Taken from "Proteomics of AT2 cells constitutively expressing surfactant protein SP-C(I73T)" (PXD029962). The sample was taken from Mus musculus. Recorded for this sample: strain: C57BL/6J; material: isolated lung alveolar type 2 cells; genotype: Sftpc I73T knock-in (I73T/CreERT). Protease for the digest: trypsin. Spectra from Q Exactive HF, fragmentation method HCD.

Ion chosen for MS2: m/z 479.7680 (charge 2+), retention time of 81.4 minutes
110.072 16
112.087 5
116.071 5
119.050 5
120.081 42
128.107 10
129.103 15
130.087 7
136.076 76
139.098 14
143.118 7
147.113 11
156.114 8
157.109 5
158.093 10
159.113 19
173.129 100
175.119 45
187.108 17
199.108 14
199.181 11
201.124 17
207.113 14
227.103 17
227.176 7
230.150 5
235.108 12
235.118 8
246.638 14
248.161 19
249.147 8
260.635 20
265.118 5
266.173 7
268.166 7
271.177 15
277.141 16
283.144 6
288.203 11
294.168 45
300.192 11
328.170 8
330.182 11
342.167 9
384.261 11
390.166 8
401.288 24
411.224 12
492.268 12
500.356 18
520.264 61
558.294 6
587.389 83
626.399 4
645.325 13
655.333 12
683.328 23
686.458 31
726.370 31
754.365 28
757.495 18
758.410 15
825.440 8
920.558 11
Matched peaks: 173.129 -> a2, 136.076 -> Imm-Y, 120.081 -> Imm-F, 248.161 -> y2, 201.124 -> b2, 129.103 -> y1-H2O, 758.410 -> y6, 645.325 -> y5, 411.224 -> y3, 147.113 -> y1, 130.087 -> y1-NH3, 558.294 -> y4, 230.150 -> y2-H2O
Peptide candidates:
  SIISFYTK (prob. 99%)
Molecular formula: C46H71N9O13; Bonds covered: 6 of 7; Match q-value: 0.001; Neutral mass: 957.521 Da; Order not fixed by the main ion series: S1-I2
Probable co-eluting peptide: RHPEYAVSVLLR [z=3] - 175.119 -> y1, 288.203 -> y2, 294.168 -> b2, 401.288 -> y3, 500.356 -> y4, 520.264 -> b4, 587.389 -> y5, 683.328 -> b5, 686.458 -> y6, 754.365 -> b6, 757.495 -> y7, 920.558 -> y8